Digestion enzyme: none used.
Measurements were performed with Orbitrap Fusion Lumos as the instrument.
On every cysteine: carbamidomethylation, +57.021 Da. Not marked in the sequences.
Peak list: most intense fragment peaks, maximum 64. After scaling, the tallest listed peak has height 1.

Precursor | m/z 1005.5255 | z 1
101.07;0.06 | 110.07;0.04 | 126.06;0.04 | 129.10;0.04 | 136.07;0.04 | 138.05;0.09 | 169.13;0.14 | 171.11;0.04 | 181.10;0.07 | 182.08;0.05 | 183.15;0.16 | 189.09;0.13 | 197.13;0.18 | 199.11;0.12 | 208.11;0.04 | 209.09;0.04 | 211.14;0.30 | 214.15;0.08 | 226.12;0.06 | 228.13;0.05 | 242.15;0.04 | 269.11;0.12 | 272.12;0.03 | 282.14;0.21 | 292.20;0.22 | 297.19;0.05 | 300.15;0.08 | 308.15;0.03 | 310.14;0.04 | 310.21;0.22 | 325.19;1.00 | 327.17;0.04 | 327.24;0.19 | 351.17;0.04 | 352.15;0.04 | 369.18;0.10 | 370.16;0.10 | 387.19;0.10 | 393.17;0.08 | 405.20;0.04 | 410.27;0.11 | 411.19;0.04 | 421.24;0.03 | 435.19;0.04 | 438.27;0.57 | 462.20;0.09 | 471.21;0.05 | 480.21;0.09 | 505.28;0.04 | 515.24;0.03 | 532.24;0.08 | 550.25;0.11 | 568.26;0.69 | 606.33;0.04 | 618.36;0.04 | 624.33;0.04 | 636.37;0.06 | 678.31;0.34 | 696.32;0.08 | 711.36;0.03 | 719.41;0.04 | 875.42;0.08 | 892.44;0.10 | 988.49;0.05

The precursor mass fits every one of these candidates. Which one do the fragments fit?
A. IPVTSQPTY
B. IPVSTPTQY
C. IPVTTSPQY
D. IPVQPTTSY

Select D (IPVQPTTSY).

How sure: 99%
Fragment assignments: 101.07 = imm(Q) | 136.07 = imm(Y) | 169.13 = internal PV-CO | 171.11 = internal PT-CO | 181.10 = internal PT-H2O | 182.08 = y1 | 183.15 = a2 | 189.09 = internal TS | 197.13 = internal PV | 199.11 = internal PT | 211.14 = b2 | 226.12 = internal QP | 228.13 = internal VQ | 269.11 = y2 | 282.14 = internal PTT-H2O | 300.15 = internal PTT | 310.21 = b3 | 325.19 = internal PVQ | 327.17 = internal QPT | 352.15 = y3-H2O | 370.16 = y3 | 387.19 = internal PTTS | 410.27 = a4 | 421.24 = b4-NH3 | 438.27 = b4 | 471.21 = y4 | 550.25 = y5-H2O | 568.26 = y5 | 618.36 = b6-H2O | 624.33 = internal PVQPTT | 636.37 = b6 | 678.31 = y6-H2O | 696.32 = y6 | 719.41 = b7-H2O | 875.42 = y8-NH3 | 892.44 = y8 | 988.49 = parent-NH3